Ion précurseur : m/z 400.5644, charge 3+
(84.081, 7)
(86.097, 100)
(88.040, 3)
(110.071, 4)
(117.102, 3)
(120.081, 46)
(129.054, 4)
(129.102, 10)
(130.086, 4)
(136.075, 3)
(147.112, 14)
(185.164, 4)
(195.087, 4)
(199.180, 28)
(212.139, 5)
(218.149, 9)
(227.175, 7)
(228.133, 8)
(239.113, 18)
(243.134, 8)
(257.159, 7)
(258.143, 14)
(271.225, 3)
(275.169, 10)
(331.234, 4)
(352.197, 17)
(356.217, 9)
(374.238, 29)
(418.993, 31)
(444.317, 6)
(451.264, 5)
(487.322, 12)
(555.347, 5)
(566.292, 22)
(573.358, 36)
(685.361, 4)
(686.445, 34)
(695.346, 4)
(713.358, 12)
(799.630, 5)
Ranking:
#1 THLVDFLVQK (prob. 99%)
Mods: none | Chemical formula: C56H90N14O15 | Theoretical neutral mass: 1198.6710 Da | Mass error: +0.3 ppm | Matched intensity: 63% | Backbone bonds with an ion: 8 of 9 | Measured neutral mass: 1198.671 Da
Peaks accounted for:
* 84.08 = imm. K-17
* 86.10 = imm. L/I
* 88.04 = imm. D
* 110.07 = imm. H
* 120.08 = imm. F
* 129.10 = y1-18
* 130.09 = y1-17
* 147.11 = y1
* 228.13 = internal-VQ
* 239.11 = b2
* 257.16 = y2-18
* 258.14 = y2-17
* 275.17 = y2
* 352.20 = b3
* 374.24 = y3
* 451.26 = b4
* 487.32 = y4
* 566.29 = b5
* 685.36 = a6
* 695.35 = b6-18
* 713.36 = b6

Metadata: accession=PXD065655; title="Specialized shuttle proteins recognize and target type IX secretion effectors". The sample is from Flavobacterium johnsoniae. Conditions of this sample: strain: CJ1827 (streptomycin-resistant derivative of ATCC 17061); material: cell lysate; medium: Casitone Yeast Extract (CYE); extract: anti-GFP co-immunoprecipitation after DSSO cross-linking. The protease here was trypsin. Instrument: Q Exactive Plus. Fragment m/z values are singly charged equivalents where a charge could be assigned, and as recorded otherwise.